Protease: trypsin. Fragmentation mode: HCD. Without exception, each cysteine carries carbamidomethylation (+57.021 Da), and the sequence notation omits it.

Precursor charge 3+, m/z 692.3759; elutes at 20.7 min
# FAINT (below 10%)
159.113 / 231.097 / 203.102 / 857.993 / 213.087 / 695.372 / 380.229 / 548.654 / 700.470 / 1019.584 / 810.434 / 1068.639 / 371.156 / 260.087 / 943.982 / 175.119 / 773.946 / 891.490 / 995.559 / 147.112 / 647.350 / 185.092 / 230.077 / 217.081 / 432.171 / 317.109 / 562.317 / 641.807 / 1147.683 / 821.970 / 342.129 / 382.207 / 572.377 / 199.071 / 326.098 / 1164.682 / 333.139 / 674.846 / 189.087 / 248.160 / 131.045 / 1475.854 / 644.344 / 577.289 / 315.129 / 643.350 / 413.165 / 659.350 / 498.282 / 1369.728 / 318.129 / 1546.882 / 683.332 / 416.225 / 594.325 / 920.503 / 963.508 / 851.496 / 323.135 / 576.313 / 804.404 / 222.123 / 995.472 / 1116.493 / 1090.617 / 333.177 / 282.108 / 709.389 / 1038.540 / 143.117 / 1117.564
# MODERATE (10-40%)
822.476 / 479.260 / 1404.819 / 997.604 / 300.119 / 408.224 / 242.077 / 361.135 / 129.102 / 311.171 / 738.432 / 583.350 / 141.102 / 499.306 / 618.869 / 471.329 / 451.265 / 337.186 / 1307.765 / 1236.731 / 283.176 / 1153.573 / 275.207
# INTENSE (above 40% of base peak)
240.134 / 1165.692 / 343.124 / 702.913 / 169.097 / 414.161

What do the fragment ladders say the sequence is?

The precursor m/z of 692.3759 at charge 3+ translates to a neutral mass of 2074.106 Da.

The y series goes from the C-terminus, and its starting value is water plus a proton (19.018):
y1 147.112: +128.094 = K
y2 275.207: +128.095 = K
y4 471.329: +196.122 = a gap that may be P + V (this step gives no order)
y5 572.377: +101.048 = T
y6 700.470: +128.093 = K
y 997.604: +297.134 = an unread stretch
y 1068.639: +71.035 = A
y 1165.692: +97.053 = P
y 1236.731: +71.039 = A
y 1307.765: +71.034 = A
y 1404.819: +97.054 = P
y 1475.854: +71.035 = A
y 1546.882: +71.028 = A
Last y -> MH+ (whole peptide): 528.23 = an unread stretch

The b series goes from the N-terminus, and its starting value is a proton (1.007):
b1 131.045: +130.038 = S with the terminal +43.01
b2 260.087: +129.042 = E
b3 361.135: +101.048 = T
b4 432.171: +71.036 = A

The complement of y 1546.882 lies 97.07 from b 432.171: P

From these steps alone: [Carbamyl]-SETAPAAPAAPA[297.134 Da]KT[196.122 Da]KK.

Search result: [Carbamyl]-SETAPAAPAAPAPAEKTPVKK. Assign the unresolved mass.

297.134 = PAE (calculated 297.132)
196.122 = PV (calculated 196.121)
The whole peptide comes to 2074.106 Da, against 2074.106 measured.

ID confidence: secure
Peak identities: y1-H2O at 129.102, b1 at 131.045, int(AP-CO) at 141.102, y1 at 147.112, int(AP) at 169.097, int(ET-CO) at 203.102, int(ET-H2O) at 213.087, int(ET) at 231.097, int(APA) at 240.134, b2-H2O at 242.077, b2 at 260.087, y2 at 275.207, int(APAA) at 311.171, a3 at 333.139, int(PAAP) at 337.186, b3-H2O at 343.124, b3 at 361.135, int(PAAPA) at 408.224, b4-H2O at 414.161, b4 at 432.171, y4 at 471.329, int(PAAPAA) at 479.260, y9++ at 499.306, y5 at 572.377, y11++ at 583.350, int(PAPAEK) at 594.325, y12++ at 618.869, y6 at 700.470, y14++ at 702.913, y15++ at 738.432, y16++ at 773.946, y17++ at 822.476, y18++ at 857.993, y9 at 997.604, y10 at 1068.639, y11-H2O at 1147.683, y11 at 1165.692, y12 at 1236.731, y13 at 1307.765, y14 at 1404.819, y15 at 1475.854, y16 at 1546.882